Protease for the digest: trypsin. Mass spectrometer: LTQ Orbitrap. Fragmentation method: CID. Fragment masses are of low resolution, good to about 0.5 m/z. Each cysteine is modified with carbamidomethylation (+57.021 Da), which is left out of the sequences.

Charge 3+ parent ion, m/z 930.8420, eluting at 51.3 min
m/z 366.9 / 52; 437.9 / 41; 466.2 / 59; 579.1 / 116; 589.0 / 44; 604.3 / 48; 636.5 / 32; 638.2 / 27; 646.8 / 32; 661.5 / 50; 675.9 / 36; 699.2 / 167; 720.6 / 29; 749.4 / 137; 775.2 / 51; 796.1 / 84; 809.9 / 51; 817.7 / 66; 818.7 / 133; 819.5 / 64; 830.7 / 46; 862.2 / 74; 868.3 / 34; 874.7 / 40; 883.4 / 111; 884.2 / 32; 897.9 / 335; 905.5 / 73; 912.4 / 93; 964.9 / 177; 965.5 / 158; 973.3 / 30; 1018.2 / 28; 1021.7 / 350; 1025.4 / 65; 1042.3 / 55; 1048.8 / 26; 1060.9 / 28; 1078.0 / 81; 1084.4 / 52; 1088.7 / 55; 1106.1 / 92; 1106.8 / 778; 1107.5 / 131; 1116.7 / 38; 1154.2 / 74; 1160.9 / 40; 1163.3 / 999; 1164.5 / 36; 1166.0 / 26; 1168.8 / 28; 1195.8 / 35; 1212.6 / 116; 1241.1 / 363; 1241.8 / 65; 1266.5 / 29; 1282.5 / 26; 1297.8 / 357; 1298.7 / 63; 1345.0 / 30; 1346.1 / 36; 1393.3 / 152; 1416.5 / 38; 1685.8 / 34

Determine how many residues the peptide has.
It contains 26 residues.

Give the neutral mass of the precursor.
2789.504 Da, where the mass equals 3 times (m/z − 1.00728).

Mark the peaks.
638.2 [y5] | 796.1 [y7 +AS] | 1393.3 [y13] | 775.2 [y14 2+ +R] | 818.7 [y15 2+ +S] | 883.4 [y16 2+ +E] | 964.9 [y17 2+ +Y] | 1021.7 [y18 2+ +I] | 1078.0 [y19 2+ +I] | 1106.8 [y20 2+ +G] | 1163.3 [y21 2+ +I] | 1212.6 [y22 2+ +V] | 1241.1 [y23 2+ +G] | 1297.8 [y24 2+ +L] | 1346.1 [y25 2+ +P] | 897.9 [y25 3+] | 366.9 [b4] | 579.1 [b6 +VI] | 749.4 [b8 +GI] | 862.2 [b9 +I] | 1025.4 [b10 +Y] | 699.2 [b13 2+ +ESR]

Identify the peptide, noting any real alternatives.
- VPLGVIGIIYESRPNVTADASALCFK - 99%

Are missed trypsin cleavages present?
None.

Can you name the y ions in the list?
y5, y7, y13, y14, y15, y16, y17, y18, y19, y20, y21, y22, y23, y24 and y25.

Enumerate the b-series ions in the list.
b4, b6, b8, b9, b10 and b13.